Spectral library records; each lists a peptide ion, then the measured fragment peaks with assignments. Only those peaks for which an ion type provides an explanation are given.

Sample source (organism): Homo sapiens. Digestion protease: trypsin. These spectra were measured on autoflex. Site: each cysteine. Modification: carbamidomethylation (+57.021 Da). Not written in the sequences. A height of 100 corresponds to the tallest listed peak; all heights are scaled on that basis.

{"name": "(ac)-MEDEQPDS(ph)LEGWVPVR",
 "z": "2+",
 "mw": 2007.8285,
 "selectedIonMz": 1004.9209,
 "mzs": [353.225,371.241,418.126,470.307,547.171,667.809,668.306,675.225,713.404,955.526,955.930,1139.578],
 "intensities": [18,60,15,100,17,12,15,16,11,12,14,11],
 "annotation": ["y3-H2O","y3","b3","y4","b4","y11++","y11++ isotope","b5","y6","y8","precursor-H3PO4++","y10-H3PO4"]}
Certainty: 99%

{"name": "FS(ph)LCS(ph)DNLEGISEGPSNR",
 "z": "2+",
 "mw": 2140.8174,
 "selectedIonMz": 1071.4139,
 "mzs": [376.198,428.150,473.241,530.268,659.313,746.340,772.239,842.384,859.422,916.449,999.347,1022.426,1045.492,1128.405,1185.413],
 "intensities": [8,6,6,37,26,98,7,6,9,100,6,21,40,6,6],
 "annotation": ["y3","b3","y4","y5","y6","y7","b6-H3PO4","y8-NH3","y8","y9","b8-H3PO4","precursor-H3PO4++","y10","b9-H3PO4","b10-H3PO4"]}
Certainty: 99%

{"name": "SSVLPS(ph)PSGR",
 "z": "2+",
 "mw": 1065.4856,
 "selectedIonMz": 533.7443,
 "mzs": [256.127,274.138,331.630,340.641,359.225,387.226,397.186,416.222,506.165,566.206,582.296,583.223,663.246,680.274,695.382,775.338,793.354,794.454,892.420],
 "intensities": [12,15,1,8,2,4,10,11,1,1,100,5,1,83,8,1,20,3,2],
 "annotation": ["b3-H2O","b3","y6-H2O++","y6++","a4","b4","y7++","y4","internal-PS(ph)PSG","y5-NH3","y6-H3PO4","y5","y6-NH3","y6","y7-H3PO4","y7-H2O","y7","y8-H3PO4","y8"]}
Certainty: 98%